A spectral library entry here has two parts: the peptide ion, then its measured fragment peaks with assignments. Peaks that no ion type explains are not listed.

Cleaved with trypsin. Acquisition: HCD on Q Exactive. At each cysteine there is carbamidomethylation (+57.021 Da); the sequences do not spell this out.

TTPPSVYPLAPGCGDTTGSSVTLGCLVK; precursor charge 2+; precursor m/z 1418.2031
185.092 20 b2-H2O
195.113 11 int. PP
211.145 11 int. PL
218.060 14 int. GC
246.181 11 y2
261.124 10 int. YP
266.150 14 int. PSV-H2O
282.145 55 b3-H2O
282.182 13 int. PLA
284.162 14 int. PSV
315.114 9 int. PGC
331.144 21 int. LGC
359.268 9 y3
381.213 83 int. PPSV
447.222 12 int. PSVY
487.159 24 int. PGCGD
519.297 11 y4
544.278 89 int. PPSVY
565.299 17 b6-H2O
576.323 35 y5
583.312 14 b6
689.403 25 y6
710.358 18 y14-H2O²⁺
728.371 20 b7-H2O
746.377 13 b7
790.450 38 y7
889.526 12 y8
904.931 18 y18²⁺
976.547 13 y9
1120.607 16 y11
1221.654 13 y12
1322.692 25 y13
1494.734 12 y15
1790.863 17 y18-H2O
1808.851 100 y18
1879.896 16 y19
2090.056 39 y21
2253.083 12 y22
Confidence: confident, 99%

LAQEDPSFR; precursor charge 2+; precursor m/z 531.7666
185.092 2 int. PS
185.128 4 b2
200.102 4 int. AQ
213.086 3 int. DP
230.114 2 int. QE-CO
240.098 2 int. QE-H2O
253.639 6 y4²⁺
258.109 2 int. QE
305.161 2 y2-NH3
311.151 2 y5²⁺
322.187 3 y2
332.161 2 int. PSF
392.194 2 y3-NH3
409.219 8 y3
430.698 8 y7-H2O²⁺
489.243 6 y4-NH3
506.272 100 y4
621.302 8 y5
750.340 10 y6
878.396 7 y7
949.435 7 y8
Confidence: confident, 99%

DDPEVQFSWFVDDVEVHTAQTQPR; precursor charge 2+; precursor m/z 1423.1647
199.109 25 int. PE-CO
227.103 100 int. PE
255.147 10 y2-NH3
272.173 16 y2
274.120 8 int. SW
276.135 8 int. QF
326.172 50 int. PEV
328.114 13 b3
342.130 13 int. DPE
400.231 9 y3
429.160 10 a4
439.147 13 b4-H2O
454.229 35 int. PEVQ
457.158 47 b4
501.278 21 y4
556.221 42 b5
601.304 11 int. PEVQF
629.336 15 y5
684.285 19 b6
700.377 26 y6
801.422 45 y7
831.362 14 b7
938.477 54 y8
1037.551 30 y9
1166.587 28 y10
1265.664 44 y11
1380.691 51 y12
1477.703 8 y13-H2O
1478.690 9 y13-NH3
1495.722 50 y13
1594.793 39 y14
1741.859 49 y15
1742.856 61 y15+i
1927.938 22 y16
1997.934 13 y17-NH3
2014.972 29 y17
2162.034 21 y18
Confidence: confident, 99%

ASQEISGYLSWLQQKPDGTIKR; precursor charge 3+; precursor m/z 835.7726
197.129 5 int. TI-H2O
198.088 8 int. SQ-H2O
201.123 8 int. IS
215.139 5 int. TI
216.099 19 int. SQ
230.114 8 int. QE-CO
240.098 7 int. QE-H2O
242.150 6 int. LQ
249.161 7 int. YL-CO
257.125 5 int. QQ
258.108 24 int. QE
269.125 15 b3-H2O
274.119 12 int. SW
277.155 10 int. YL
287.136 11 b3
308.124 15 int. SGY
345.141 12 int. SQE
369.190 7 int. LSW-H2O
387.205 9 int. LSW
398.169 6 b4-H2O
399.155 6 b4-NH3
416.178 27 b4
421.208 12 int. ISGY
574.368 66 y5
576.829 8 y10-H2O²⁺
642.378 5 y11²⁺
689.397 6 y6
735.415 9 y12²⁺
769.426 6 y7-NH3
778.936 12 y13²⁺
786.449 100 y7
914.545 29 y8
945.516 9 y16²⁺
989.032 18 y17²⁺
1024.584 6 y9-H2O
1025.584 8 y9-NH3
1042.603 23 y9
1045.574 6 y18²⁺
1046.075 10 y18²⁺+i
1153.645 15 y10-NH3
1170.663 34 y10
1283.752 32 y11
1469.817 15 y12
1556.864 20 y13
1669.940 6 y14
Confidence: confident, 99%

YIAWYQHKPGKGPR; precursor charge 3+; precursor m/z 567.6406
226.155 2 int. KP
230.129 11 int. AW-CO
249.160 63 a2
258.124 26 int. AW
266.126 2 int. QH
266.162 16 int. HK
277.156 13 b2
283.179 4 int. KPG
292.129 6 int. YQ
306.186 3 y6²⁺
312.168 2 y3-NH3
322.156 5 int. WY-CO
329.193 7 y3
350.152 3 int. WY
370.232 2 y7²⁺
371.210 2 int. IAW
421.190 4 int. AWY
429.190 6 int. YQH
438.763 7 y8²⁺
457.290 3 y4
478.212 3 int. WYQ
494.282 8 y9-NH3²⁺
514.311 8 y5
557.287 4 int. YQHK
584.325 11 y10²⁺
594.341 9 y6-NH3
611.364 100 y6
668.849 3 y11-NH3²⁺
677.365 6 y11²⁺
712.881 14 y12²⁺
722.438 3 y7-NH3
739.460 32 y7
876.518 35 y8
987.549 5 y9-NH3
1004.576 11 y9
1167.646 9 y10
Confidence: confident, 99%

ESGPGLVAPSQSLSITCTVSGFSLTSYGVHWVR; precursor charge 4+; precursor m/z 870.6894
187.108 13 int. VS
201.123 23 int. SL
244.075 13 int. TC-H2O
262.085 32 int. TC
268.165 13 int. PGL
274.187 17 y2
284.160 11 int. SIT-H2O
292.129 13 int. SGF
295.140 22 int. PSQ-H2O
302.170 11 int. SIT
313.150 27 int. PSQ
325.186 10 int. GPGL
343.142 13 int. CTV-H2O
345.122 19 int. TCT-H2O
361.151 16 int. CTV
363.131 12 int. TCT
400.182 17 int. PSQS
410.166 47 b5-H2O
460.268 38 y3
513.269 18 a6
523.251 51 b6-H2O
541.261 23 b6
597.326 59 y4
600.299 14 int. PSQSLS
612.336 11 a7
622.319 34 b7-H2O
640.330 34 b7
683.375 11 a8
693.357 33 b8-H2O
696.395 13 y5
711.368 40 b8
753.417 62 y6
798.401 16 y14²⁺
916.479 44 y7
1003.511 76 y8
1023.506 10 b11
1092.531 15 b12-H2O
1104.558 100 y9
1110.542 12 b12
1217.644 41 y10
1292.647 11 b14-H2O
1304.676 75 y11
1451.744 20 y12
1508.765 43 y13
1595.800 75 y14
1694.863 16 y15
Confidence: confident, 99%